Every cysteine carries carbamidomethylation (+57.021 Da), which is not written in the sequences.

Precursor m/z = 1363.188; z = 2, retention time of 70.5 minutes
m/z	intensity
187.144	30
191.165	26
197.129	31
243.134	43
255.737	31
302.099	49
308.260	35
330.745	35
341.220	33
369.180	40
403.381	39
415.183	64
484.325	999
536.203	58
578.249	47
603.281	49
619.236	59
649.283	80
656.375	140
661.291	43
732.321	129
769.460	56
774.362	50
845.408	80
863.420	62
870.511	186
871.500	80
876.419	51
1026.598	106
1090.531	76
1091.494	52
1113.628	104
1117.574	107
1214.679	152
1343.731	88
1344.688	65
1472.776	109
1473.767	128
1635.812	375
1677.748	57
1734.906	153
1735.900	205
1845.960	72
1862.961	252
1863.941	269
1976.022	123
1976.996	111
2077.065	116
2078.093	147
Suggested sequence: LEGDYATIQVYEETSGVTIGDPVLR (99%)
PTMs: none
Elemental formula: C120H189N29O43
Calculated mass: 2724.3494 Da
Intensity explained: 73%
Precursor neutral mass: 2724.361 Da
Stretches of unproven order: L1-E2, G3-D4, G16-V17, G20-D21, P22-R25
Annotation:
187.144	30	unknown
191.165	26	unknown
197.129	31	internal PV
243.134	43	b2
255.737	31	unknown
302.099	49	internal EGD
308.260	35	unknown
330.745	35	unknown
341.220	33	internal IQV
369.180	40	internal GDPV
403.381	39	unknown
415.183	64	b4
484.325	999	y4
536.203	58	unknown
578.249	47	b5
603.281	49	unknown
619.236	59	unknown
649.283	80	b6
656.375	140	y6
661.291	43	unknown
732.321	129	b7-H2O
769.460	56	y7
774.362	50	unknown
845.408	80	b8-H2O
863.420	62	b8
870.511	186	y8
871.500	80	unknown
876.419	51	unknown
1026.598	106	y10
1090.531	76	b10
1091.494	52	unknown
1113.628	104	y11
1117.574	107	unknown
1214.679	152	y12
1343.731	88	y13
1344.688	65	unknown
1472.776	109	y14
1473.767	128	y14 isotope
1635.812	375	y15
1677.748	57	unknown
1734.906	153	y16
1735.900	205	y16 isotope
1845.960	72	unknown
1862.961	252	y17
1863.941	269	unknown
1976.022	123	y18
1976.996	111	unknown
2077.065	116	y19
2078.093	147	unknown

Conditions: enzyme=trypsin. The technique used to fragment the peptides was HCD.